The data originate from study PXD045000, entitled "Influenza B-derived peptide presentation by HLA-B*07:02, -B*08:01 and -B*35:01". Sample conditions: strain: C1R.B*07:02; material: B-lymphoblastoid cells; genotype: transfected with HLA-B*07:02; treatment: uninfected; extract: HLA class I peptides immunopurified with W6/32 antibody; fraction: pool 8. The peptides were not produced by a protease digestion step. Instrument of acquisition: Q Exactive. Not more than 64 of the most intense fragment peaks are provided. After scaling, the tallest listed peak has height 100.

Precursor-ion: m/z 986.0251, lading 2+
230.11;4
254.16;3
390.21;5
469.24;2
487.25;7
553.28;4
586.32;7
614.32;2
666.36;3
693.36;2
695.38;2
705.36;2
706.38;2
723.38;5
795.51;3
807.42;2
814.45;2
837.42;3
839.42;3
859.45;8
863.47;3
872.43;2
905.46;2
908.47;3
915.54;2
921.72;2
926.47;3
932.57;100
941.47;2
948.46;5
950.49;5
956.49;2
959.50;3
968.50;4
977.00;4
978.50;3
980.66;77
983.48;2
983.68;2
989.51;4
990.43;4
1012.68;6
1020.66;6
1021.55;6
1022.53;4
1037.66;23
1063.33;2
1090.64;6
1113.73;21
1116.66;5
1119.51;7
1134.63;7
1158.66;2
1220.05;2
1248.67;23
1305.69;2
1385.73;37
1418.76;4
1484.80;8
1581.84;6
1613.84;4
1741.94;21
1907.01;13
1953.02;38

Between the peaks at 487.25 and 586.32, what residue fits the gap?
Subtraction gives 99.07, which matches the residue mass of valine (V) (99.07).

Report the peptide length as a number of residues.
16 amino acid residues.

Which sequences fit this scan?
- TQKEVHNLNQLLYSQR - secure

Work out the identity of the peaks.
m/z 390.21: y3
m/z 553.28: y4
m/z 666.36: y5
m/z 1021.55: y8
m/z 1134.63: y9
m/z 1248.67: y10
m/z 1385.73: y11
m/z 693.36: y11^2+
m/z 1484.80: y12
m/z 1613.84: y13
m/z 807.42: y13^2+
m/z 1741.94: y14
m/z 230.11: b2
m/z 487.25: b4
m/z 586.32: b5
m/z 723.38: b6
m/z 837.42: b7
m/z 950.49: b8
m/z 1305.69: b11
m/z 1418.76: b12
m/z 1581.84: b13
m/z 469.24: b4-18
m/z 705.36: b6-18
m/z 695.38: a6

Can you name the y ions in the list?
y3, y4, y5, y8, y9, y10, y11, y12, y13 and y14.

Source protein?
Centrosomal protein of 55 kDa (CEP55, Q53EZ4), residues 272 to 287.

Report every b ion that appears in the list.
b2, b4, b5, b6, b7, b8, b11, b12 and b13.